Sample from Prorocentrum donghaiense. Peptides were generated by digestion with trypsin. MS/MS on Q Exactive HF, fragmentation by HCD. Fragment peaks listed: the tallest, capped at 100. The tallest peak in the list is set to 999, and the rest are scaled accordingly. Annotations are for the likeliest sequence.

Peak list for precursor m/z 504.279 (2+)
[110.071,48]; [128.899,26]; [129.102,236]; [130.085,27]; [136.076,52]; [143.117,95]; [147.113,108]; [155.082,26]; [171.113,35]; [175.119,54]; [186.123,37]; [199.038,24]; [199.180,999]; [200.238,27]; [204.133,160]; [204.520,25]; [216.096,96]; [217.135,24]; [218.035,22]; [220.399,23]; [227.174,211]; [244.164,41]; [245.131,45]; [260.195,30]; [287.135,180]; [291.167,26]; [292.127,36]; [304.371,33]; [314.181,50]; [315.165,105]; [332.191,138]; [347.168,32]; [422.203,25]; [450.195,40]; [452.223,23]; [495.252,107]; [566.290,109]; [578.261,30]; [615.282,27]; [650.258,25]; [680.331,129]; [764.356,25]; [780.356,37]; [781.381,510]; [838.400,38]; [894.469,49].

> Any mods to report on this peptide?
No, there is none to report.

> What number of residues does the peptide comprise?
9 residues long.

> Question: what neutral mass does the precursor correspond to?
Applying (m/z − 1.00728) × 2 yields 1006.543 Da.

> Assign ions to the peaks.
147.113 is y1 | 204.133 is y2 | 332.191 is y3 | 495.252 is y4 | 566.290 is y5 | 680.331 is y6 | 781.381 is y7 | 894.469 is y8 | 227.174 is b2 | 129.102 is y1-H2O | 130.085 is y1-NH3 | 186.123 is y2-H2O | 314.181 is y3-H2O | 315.165 is y3-NH3 | 764.356 is y7-NH3 | 199.180 is a2 | 216.096 is int(TN) | 287.135 is int(TNA) | 292.127 is int(YQ) | 450.195 is int(TNAY) | 136.076 is imm(Y)

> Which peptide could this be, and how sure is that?
IITNAYQGK [0.99]

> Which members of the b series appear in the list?
b2.

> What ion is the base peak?
The m/z 199.180 peak is a2, meaning the first 2 residues (II), charge 1+, minus CO.

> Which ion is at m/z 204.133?
For m/z 204.133, the assignment is y2: the last 2 residues (GK), charge 1+.